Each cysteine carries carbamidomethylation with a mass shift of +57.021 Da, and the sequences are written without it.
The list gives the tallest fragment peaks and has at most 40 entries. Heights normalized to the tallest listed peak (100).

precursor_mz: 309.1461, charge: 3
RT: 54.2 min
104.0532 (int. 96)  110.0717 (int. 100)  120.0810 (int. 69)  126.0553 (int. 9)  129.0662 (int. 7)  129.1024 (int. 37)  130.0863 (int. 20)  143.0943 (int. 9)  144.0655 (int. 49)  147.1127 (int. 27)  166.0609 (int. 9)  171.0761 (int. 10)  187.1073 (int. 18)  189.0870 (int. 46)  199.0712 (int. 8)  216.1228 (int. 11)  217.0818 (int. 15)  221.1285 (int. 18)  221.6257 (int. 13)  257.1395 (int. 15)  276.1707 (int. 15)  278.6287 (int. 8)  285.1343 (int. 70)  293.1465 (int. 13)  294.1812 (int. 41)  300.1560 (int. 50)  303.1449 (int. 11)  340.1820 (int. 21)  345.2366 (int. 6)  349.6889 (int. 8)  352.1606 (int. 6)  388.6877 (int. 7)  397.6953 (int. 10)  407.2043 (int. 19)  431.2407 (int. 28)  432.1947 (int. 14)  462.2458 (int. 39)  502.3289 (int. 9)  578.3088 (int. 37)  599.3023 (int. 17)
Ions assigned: 110.0717 (imm H) | 104.0532 (imm M) | 285.1343 (internal FH) | 120.0810 (imm F) | 189.0870 (internal DT-CO) | 294.1812 (y2) | 578.3088 (y4) | 129.1024 (y1-H2O) | 431.2407 (y3) | 147.1127 (y1) | 340.1820 (y5^2) | 130.0863 (y1-NH3) | 217.0818 (internal DT) | 276.1707 (y2-H2O) | 257.1395 (internal FH-CO) | 216.1228 (y3^2) | 303.1449 (prec-H2O^3) | 397.6953 (y6^2) | 199.0712 (internal DT-H2O) | 388.6877 (y6-H2O^2)
Leading candidate: MDTFHFK (confidence 0.99)
Molecular formula: C43H60N10O11S; Share of listed intensity explained: 67%; Backbone bonds with an ion: 6 of 6; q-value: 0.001; Observed mass: 924.416 Da; Order not fixed by the main ion series: none

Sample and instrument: The sample derives from Macaca mulatta. Digestion enzyme: trypsin. Mass spectrometer Q Exactive, fragmentation HCD.